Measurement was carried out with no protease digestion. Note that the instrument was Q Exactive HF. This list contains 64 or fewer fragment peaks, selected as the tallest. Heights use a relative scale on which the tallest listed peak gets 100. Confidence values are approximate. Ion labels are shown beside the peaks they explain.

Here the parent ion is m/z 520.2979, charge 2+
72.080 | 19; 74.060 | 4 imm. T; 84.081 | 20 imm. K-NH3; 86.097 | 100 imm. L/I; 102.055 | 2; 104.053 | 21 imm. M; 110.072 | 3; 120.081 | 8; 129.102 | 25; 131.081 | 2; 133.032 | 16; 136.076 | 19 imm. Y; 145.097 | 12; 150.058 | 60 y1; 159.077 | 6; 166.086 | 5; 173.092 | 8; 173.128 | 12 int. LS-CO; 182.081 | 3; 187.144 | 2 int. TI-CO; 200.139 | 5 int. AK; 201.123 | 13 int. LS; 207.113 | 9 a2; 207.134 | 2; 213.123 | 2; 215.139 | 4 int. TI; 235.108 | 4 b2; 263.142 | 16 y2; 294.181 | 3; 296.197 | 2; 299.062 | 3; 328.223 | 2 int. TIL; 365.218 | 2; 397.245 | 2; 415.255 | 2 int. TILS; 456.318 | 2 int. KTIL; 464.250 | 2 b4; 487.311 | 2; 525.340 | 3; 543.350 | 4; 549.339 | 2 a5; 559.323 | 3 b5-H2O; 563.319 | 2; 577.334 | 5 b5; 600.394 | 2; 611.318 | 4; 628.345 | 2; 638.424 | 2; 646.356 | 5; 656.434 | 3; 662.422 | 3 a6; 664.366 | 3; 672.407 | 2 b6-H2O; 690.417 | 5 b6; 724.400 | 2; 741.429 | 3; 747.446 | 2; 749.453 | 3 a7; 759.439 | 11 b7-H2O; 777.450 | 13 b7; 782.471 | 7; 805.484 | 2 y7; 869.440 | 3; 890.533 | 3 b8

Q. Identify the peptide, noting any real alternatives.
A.
1. YAKTILSLM - very strong, 99%

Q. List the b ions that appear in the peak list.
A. b2, b4, b5, b6, b7 and b8.